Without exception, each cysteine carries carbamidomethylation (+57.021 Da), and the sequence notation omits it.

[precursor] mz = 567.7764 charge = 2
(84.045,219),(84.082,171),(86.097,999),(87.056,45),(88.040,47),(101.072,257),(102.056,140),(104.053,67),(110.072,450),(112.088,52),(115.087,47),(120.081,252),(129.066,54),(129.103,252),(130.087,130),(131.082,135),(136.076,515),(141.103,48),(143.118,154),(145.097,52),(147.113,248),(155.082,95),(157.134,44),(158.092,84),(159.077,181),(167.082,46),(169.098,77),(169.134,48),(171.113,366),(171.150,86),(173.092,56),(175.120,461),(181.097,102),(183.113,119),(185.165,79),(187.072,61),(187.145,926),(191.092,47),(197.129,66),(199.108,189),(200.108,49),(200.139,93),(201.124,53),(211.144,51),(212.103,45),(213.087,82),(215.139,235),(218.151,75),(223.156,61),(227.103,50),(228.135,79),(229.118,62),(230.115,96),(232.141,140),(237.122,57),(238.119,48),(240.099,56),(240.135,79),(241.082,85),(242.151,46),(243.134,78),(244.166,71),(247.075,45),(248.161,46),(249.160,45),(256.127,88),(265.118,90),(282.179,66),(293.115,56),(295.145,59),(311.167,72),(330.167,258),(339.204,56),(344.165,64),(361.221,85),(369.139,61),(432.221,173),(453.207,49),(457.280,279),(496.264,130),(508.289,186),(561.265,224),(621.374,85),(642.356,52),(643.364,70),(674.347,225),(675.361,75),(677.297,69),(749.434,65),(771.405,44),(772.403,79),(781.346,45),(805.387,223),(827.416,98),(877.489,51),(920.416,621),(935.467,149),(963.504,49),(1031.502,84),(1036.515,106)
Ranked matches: {"TLDMLEAEGR": "99%"}
Chemical formula: C46H79N13O18S; Calculated mass: 1133.5387 Da; Error: -0.4 ppm; Intensity explained: 38%; Cleavages seen: 7 of 9; From protein: Phosphoribosylformylglycinamidine synthase subunit PurQ (purQ, A0ABY3Z311); Protein's organism: Streptomyces rimosus; Measured neutral mass: 1133.538 Da; Order not shown by the fragments: T1-L2, A7-E8
Fragment annotation:
  84.05 Imm-E-H2O
  86.10 Imm-L/I
  88.04 Imm-D
  102.06 Imm-E
  104.05 Imm-M
  112.09 Imm-R-NH3
  158.09 y1-NH3
  175.12 y1
  187.15 a2
  197.13 b2-H2O
  215.14 b2
  232.14 y2
  330.17 b3
  432.22 y4
  561.27 y5
  674.35 y6
  805.39 y7
  920.42 y8

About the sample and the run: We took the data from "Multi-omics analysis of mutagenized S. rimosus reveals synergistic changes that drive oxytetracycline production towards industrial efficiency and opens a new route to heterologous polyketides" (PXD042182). Sample origin: Streptomyces rimosus subsp. rimosus. Sample details: material: cells. Digest: trypsin. The experiment used Q Exactive HF as its mass spectrometer. Fragments with a clear isotope pattern were recalculated as singly charged ions.